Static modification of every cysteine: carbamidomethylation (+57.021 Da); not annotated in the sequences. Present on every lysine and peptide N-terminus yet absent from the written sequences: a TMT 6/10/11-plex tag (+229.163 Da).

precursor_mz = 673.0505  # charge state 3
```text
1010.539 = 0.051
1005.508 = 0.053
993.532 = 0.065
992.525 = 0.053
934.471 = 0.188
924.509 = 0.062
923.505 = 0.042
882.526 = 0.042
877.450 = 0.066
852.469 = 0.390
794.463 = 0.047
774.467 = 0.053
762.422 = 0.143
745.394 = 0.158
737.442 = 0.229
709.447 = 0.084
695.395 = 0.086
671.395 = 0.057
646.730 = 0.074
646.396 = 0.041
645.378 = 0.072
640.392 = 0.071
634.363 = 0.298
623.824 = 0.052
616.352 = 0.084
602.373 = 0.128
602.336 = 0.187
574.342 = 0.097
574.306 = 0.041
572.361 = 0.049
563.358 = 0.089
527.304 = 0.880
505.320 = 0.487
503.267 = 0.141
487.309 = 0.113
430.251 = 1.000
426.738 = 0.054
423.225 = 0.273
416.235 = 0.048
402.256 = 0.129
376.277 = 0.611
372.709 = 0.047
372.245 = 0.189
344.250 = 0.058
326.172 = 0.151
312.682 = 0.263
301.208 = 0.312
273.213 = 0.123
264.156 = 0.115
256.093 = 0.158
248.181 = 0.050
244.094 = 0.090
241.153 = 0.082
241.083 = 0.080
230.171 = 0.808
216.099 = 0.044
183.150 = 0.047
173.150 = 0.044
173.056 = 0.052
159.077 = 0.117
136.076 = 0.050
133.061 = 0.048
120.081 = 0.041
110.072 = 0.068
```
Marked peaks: y1 +K 376.277, y2 +E 505.320, y3 +E 634.363, b1 +A 301.208, b2 +E 430.251, b3 +P 527.304, y2-H2O 487.309, y3-H2O 616.352, y4-H2O 745.394, a1 273.213, a2 402.256, cleaved tag 230.171
Proposed peptide: AEPCPLKEEEK
Est. probability: 99%
Formula: C80[13C]12H152N17[15N]3O27S
Precursor error: +6.3 ppm
Cleavages seen: 6 of 10
Protein: Teashirt homolog 2 (Tshz2, Q68FE9)
Protein positions: 646-656
Residues whose order the peaks leave open: C4-E8

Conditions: Source organism: Mus musculus. Experimental condition: strain: C57BL/6J; material: pancreatic islets.